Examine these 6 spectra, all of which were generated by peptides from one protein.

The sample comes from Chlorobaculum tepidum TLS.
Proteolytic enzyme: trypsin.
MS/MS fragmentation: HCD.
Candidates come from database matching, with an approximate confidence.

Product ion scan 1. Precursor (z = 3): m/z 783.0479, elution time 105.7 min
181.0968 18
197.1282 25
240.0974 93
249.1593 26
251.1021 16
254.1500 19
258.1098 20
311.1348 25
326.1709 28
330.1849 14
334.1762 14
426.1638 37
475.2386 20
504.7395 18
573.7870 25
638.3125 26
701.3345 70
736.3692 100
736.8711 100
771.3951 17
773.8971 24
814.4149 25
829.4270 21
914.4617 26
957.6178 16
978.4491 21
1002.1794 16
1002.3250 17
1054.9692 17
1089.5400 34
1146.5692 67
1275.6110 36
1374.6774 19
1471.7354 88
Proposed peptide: EQADYIGVPVEGPYKPEHYR
How sure: confident
What each peak is: {"y(3)": 475.2386, "y(5)": 701.3345, "y(6)": 829.4270, "y(8)": 1089.5400, "y(9)": 1146.5692, "y(9)^2": 573.7870, "y(10)": 1275.6110, "y(10)^2": 638.3125, "y(11)": 1374.6774, "y(12)": 1471.7354, "y(12)^2": 736.3692, "y(14)^2": 814.4149, "b(2)": 258.1098, "b(2)-18": 240.0974, "b(3)-18": 311.1348, "b(4)-18": 426.1638, "int(VP)": 197.1282, "int(GVP)": 254.1500, "int(PVE)": 326.1709, "int(YIG)": 334.1762, "y(12)^2+i": 736.8711}

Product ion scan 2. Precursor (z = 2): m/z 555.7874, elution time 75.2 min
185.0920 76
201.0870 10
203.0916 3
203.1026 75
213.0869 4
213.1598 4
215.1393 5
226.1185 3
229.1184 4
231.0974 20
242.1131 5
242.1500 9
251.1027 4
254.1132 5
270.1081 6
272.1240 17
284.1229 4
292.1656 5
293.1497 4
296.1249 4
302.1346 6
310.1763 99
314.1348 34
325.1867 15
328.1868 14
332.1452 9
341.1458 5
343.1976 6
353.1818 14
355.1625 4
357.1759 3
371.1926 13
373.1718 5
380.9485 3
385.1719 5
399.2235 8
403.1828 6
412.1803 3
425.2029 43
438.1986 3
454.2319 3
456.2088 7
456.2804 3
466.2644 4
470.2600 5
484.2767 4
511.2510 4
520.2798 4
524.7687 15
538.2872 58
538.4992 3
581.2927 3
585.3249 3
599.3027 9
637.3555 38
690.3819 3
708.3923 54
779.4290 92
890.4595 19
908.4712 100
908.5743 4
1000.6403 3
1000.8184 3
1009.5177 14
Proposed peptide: TTEAAVLDYK
How sure: confident
What each peak is: {"y(2)": 310.1763, "y(3)": 425.2029, "y(4)": 538.2872, "y(5)": 637.3555, "y(6)": 708.3923, "y(7)": 779.4290, "y(8)": 908.4712, "y(9)": 1009.5177, "b(2)": 203.1026, "b(3)": 332.1452, "b(4)": 403.1828, "y(2)-18": 292.1656, "y(2)-17": 293.1497, "y(4)-18": 520.2798, "y(6)-18": 690.3819, "y(8)-18": 890.4595, "b(2)-18": 185.0920, "b(3)-18": 314.1348, "b(4)-18": 385.1719, "b(5)-18": 456.2088, "int(EA)": 201.0870, "int(TE-18)": 213.0869, "int(VL)": 213.1598, "int(LD)": 229.1184, "int(TE)": 231.0974, "int(AAV)": 242.1500, "int(EAA-18)": 254.1132, "int(EAA)": 272.1240, "int(TEA-18)": 284.1229, "int(TEA)": 302.1346, "int(VLD)": 328.1868, "int(EAAV)": 371.1926, "int(TEAA)": 373.1718, "int(AVLD)": 399.2235}

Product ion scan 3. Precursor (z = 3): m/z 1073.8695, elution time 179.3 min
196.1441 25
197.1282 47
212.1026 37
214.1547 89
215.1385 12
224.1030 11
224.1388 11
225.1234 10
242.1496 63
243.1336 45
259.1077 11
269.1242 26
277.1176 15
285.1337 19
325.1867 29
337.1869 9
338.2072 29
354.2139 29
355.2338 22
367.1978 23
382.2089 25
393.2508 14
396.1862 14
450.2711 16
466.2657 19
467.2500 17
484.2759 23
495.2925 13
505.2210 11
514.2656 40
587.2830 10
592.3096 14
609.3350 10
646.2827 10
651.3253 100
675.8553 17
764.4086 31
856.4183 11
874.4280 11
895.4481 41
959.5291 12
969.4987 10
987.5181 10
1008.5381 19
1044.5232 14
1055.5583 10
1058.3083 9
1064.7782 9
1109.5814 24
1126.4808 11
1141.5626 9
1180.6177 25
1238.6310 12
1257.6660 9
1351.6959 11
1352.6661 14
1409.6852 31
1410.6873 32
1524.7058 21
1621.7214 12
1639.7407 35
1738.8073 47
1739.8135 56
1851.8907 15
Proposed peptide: QILEFEGGLGPNLIVDDGGDATLMIHFGYK
How sure: confident
What each peak is: {"y(3)": 367.1978, "y(4)": 514.2656, "y(5)": 651.3253, "y(6)": 764.4086, "y(7)": 895.4481, "y(8)": 1008.5381, "y(9)": 1109.5814, "y(10)": 1180.6177, "y(12)": 1352.6661, "y(13)": 1409.6852, "y(14)": 1524.7058, "y(15)": 1639.7407, "y(16)": 1738.8073, "y(17)": 1851.8907, "b(2)": 242.1496, "b(3)": 355.2338, "b(4)": 484.2759, "b(8)": 874.4280, "b(9)": 987.5181, "y(15)-18": 1621.7214, "b(2)-18": 224.1388, "b(2)-17": 225.1234, "b(3)-17": 338.2072, "b(4)-18": 466.2657, "b(4)-17": 467.2500, "b(8)-18": 856.4183, "b(9)-18": 969.4987, "b(13)-17": 1351.6959, "a(2)": 214.1547, "int(TL-18)": 197.1282, "int(PN)": 212.1026, "int(TL)": 215.1385, "int(LE)": 243.1336, "int(EF-18)": 259.1077, "int(GPN)": 269.1242, "int(EF)": 277.1176, "int(HF)": 285.1337, "int(PNL)": 325.1867, "int(LGPN)": 382.2089, "int(HFGY)": 505.2210, "y(13)+i": 1410.6873, "y(16)+i": 1739.8135}

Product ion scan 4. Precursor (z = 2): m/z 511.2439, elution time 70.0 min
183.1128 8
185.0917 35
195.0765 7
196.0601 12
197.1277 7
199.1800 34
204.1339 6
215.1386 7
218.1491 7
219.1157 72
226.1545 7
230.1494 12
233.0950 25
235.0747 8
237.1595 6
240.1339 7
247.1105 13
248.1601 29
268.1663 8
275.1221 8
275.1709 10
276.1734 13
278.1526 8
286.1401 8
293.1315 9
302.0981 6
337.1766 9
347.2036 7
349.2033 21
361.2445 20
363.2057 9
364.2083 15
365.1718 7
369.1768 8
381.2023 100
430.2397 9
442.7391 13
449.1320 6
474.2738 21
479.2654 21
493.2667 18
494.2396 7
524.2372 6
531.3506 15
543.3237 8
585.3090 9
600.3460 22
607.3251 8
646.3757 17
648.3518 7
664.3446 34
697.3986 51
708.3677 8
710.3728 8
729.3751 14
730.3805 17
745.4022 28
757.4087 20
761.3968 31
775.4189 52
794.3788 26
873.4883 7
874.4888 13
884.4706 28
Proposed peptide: EMPGLM(+15.99)ATR
How sure: confident
What each peak is: {"y(3)": 347.2036, "y(4)": 494.2396, "y(5)": 607.3251, "y(6)": 664.3446, "y(7)": 761.3968, "y(7)^2": 381.2023, "y(4)-64": 430.2397, "y(5)-64": 543.3237, "y(6)-64": 600.3460, "y(7)-64": 697.3986, "y(7)-64^2": 349.2033, "a(2)": 233.0950}
Likely also present: M(+15.99)VEDGILTK, 2+, precursor 511.27. Ions: b(2) 247.1105, y(2) 248.1601, y(3) 361.2445, y(5) 531.3506, y(6) 646.3757, y(7) 775.4189, y(8) 874.4888

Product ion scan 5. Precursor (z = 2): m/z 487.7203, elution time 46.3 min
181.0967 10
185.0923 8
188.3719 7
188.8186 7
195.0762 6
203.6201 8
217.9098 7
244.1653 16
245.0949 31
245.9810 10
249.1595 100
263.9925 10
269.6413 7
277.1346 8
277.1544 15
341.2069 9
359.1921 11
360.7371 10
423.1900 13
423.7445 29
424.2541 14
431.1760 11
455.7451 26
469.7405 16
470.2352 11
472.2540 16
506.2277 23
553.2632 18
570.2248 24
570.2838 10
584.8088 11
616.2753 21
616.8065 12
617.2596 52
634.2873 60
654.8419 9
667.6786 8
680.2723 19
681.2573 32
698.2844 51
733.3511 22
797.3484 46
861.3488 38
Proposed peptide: LYQM(+15.99)M(+15.99)EK
How sure: confident
What each peak is: {"y(3)": 423.1900, "y(4)": 570.2248, "y(5)": 698.2844, "y(6)": 861.3488, "y(6)^2": 431.1760, "b(2)": 277.1544, "y(3)-64": 359.1921, "y(4)-64": 506.2277, "y(5)-64": 634.2873, "y(5)-18": 680.2723, "y(5)-17": 681.2573, "y(6)-64": 797.3484, "a(2)": 249.1595}

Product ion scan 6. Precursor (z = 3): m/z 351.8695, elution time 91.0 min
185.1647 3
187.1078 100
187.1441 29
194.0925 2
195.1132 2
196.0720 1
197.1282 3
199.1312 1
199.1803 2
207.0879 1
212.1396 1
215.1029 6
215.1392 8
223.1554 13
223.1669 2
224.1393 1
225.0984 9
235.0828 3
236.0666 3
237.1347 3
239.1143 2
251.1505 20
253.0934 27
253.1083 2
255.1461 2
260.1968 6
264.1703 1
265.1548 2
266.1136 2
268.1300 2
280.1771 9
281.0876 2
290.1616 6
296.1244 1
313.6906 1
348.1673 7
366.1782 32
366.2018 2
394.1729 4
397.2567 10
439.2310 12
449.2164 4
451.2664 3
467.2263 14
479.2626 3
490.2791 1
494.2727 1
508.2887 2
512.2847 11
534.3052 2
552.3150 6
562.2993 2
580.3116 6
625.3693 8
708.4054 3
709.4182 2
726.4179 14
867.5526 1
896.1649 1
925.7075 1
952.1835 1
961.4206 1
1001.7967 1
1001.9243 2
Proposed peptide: DVITLDHIK
How sure: confident
What each peak is: {"y(2)": 260.1968, "y(3)": 397.2567, "y(3)^2": 199.1312, "y(4)": 512.2847, "y(5)": 625.3693, "y(6)": 726.4179, "b(2)": 215.1029, "y(4)-18": 494.2727, "y(6)-18": 708.4054, "a(2)": 187.1078, "int(LDH)": 366.1782, "int(TLDH)": 467.2263, "int(LDHI)": 479.2626}

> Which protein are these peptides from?
Adenosylhomocysteinase (ahcY, Q8KEG8).

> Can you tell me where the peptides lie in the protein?
TTEAAVLDYK (2-11), EMPGLMATR (31-39), QILEFEGGLGPNLIVDDGGDATLMIHFGYK (119-148), LYQMMEK (204-210), DVITLDHIK (320-328), EQADYIGVPVEGPYKPEHYR (451-470).

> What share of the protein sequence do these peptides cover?
85 of 471 residues covered (18%).